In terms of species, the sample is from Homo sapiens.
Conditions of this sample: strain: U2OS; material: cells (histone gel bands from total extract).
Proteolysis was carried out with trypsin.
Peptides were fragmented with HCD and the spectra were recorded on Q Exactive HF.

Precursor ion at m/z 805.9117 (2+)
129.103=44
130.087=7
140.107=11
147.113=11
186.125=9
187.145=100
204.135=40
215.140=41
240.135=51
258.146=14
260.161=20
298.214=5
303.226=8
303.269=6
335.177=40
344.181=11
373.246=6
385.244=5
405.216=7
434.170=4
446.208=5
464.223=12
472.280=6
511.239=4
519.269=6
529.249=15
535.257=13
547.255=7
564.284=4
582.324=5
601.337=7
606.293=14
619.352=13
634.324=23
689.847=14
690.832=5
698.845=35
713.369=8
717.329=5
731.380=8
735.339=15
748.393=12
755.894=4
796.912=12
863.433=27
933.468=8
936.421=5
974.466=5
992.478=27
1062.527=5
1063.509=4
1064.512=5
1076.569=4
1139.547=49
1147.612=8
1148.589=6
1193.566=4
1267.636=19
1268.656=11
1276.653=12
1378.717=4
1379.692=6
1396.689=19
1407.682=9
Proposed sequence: TIEKFEKEAAEMGK
Confidence: secure
Matched intensity: 80%
Bond coverage: 12 of 13
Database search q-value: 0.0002
Stretches of unproven order: T1-I2
Peak annotations:
- 187.145: a2
- 240.135: int. EK-H2O
- 1139.547: y10
- 129.103: y1-H2O
- 215.140: b2
- 335.177: y3
- 204.135: y2
- 698.845: y12++
- 863.433: y8
- 992.478: y9
- 634.324: y11++
- 1267.636: y11
- 1396.689: y12
- 735.339: y7
- 258.146: int. EK
- 689.847: y12-H2O++
- 606.293: y6
- 619.352: b5
- 535.257: y5
- 1276.653: b11
- 464.223: y4
- 748.393: b6
- 796.912: precursor-H2O++
- 344.181: b3
- 147.113: y1
- 1407.682: b12
- 186.125: y2-H2O
- 1147.612: b10
- 130.087: y1-NH3
- 405.216: int. EKF
- 601.337: b5-H2O
- 472.280: b4
- 1379.692: a12
- 446.208: y4-H2O
- 974.466: y9-H2O
- 717.329: y7-H2O
- 1076.569: b9